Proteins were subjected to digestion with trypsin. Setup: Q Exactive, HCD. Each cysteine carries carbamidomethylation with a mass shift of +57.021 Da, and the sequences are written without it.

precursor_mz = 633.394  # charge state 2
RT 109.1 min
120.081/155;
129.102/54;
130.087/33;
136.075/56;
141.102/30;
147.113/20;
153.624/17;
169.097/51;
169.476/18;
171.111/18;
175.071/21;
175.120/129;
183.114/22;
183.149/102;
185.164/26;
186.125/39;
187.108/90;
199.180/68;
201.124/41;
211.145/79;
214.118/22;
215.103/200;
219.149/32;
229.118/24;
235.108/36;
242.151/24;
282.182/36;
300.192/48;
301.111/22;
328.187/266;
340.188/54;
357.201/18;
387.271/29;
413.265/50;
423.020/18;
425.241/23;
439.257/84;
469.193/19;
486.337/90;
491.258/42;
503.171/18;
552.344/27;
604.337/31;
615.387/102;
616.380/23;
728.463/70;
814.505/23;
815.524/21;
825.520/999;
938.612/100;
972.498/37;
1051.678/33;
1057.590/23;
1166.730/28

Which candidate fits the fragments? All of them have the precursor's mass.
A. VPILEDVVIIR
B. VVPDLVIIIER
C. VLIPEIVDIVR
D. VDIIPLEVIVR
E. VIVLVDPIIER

D
Tally of matched b and y ions: 3 for A, 2 for B, 4 for C, 12 for D and 2 for E.

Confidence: 99%
Interpreted peaks: [(175.12, "y(1)"), (387.27, "y(3)"), (486.34, "y(4)"), (615.39, "y(5)"), (728.46, "y(6)"), (825.52, "y(7)"), (413.27, "y(7)++"), (938.61, "y(8)"), (1051.68, "y(9)"), (1166.73, "y(10)"), (215.10, "b(2)"), (328.19, "b(3)"), (187.11, "a(2)"), (300.19, "a(3)"), (183.15, "int(IP-CO)"), (201.12, "int(DI-CO)"), (211.15, "int(IP)"), (229.12, "int(DI)"), (340.19, "int(PLE)"), (439.26, "int(DIIP)"), (552.34, "int(PLEVI)")]